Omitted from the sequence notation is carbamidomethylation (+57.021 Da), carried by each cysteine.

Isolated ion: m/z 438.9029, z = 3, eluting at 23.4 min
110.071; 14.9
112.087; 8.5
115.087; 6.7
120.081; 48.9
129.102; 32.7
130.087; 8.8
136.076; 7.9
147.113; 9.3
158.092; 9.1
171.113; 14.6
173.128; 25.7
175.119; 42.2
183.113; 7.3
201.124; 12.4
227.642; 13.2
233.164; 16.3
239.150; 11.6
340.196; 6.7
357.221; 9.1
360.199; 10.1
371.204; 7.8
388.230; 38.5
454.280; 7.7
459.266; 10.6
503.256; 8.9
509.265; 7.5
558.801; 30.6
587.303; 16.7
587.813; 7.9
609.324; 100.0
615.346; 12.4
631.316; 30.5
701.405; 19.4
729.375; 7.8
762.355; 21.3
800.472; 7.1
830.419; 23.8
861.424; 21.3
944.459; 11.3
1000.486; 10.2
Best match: PTVRVMGADNVR, 0.99
Mods: none; Formula: C54H95N19O17S; Calculated mass: 1313.6874 Da; Intensity explained: 57%; Backbone bonds with an ion: 10 of 11; Observed mass: 1313.687 Da; Stretches of unproven order: N10-V11
Assignments:
110.071; 14.9 unknown
112.087; 8.5 Imm-R-NH3
115.087; 6.7 unknown
120.081; 48.9 unknown
129.102; 32.7 unknown
130.087; 8.8 unknown
136.076; 7.9 unknown
147.113; 9.3 unknown
158.092; 9.1 y_1-NH3
171.113; 14.6 a_2
173.128; 25.7 internal TV-CO
175.119; 42.2 y_1
183.113; 7.3 internal TV-H2O
201.124; 12.4 internal TV
227.642; 13.2 b_4 2+
233.164; 16.3 unknown
239.150; 11.6 unknown
340.196; 6.7 unknown
357.221; 9.1 unknown
360.199; 10.1 unknown
371.204; 7.8 b_7 2+
388.230; 38.5 y_3
454.280; 7.7 b_4
459.266; 10.6 unknown
503.256; 8.9 y_4
509.265; 7.5 y_9 2+
558.801; 30.6 y_10 2+
587.303; 16.7 unknown
587.813; 7.9 unknown
609.324; 100.0 y_11 2+
615.346; 12.4 unknown
631.316; 30.5 y_6
701.405; 19.4 unknown
729.375; 7.8 unknown
762.355; 21.3 y_7
800.472; 7.1 unknown
830.419; 23.8 unknown
861.424; 21.3 y_8
944.459; 11.3 unknown
1000.486; 10.2 unknown
Probably co-isolated: INSSLVNKVGQR (3+, m/z 438.92): y_3 360.20, y_4 459.27, y_6 701.41, y_7 800.47

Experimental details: For these spectra the fragmentation method was HCD. Material: synthetic peptides.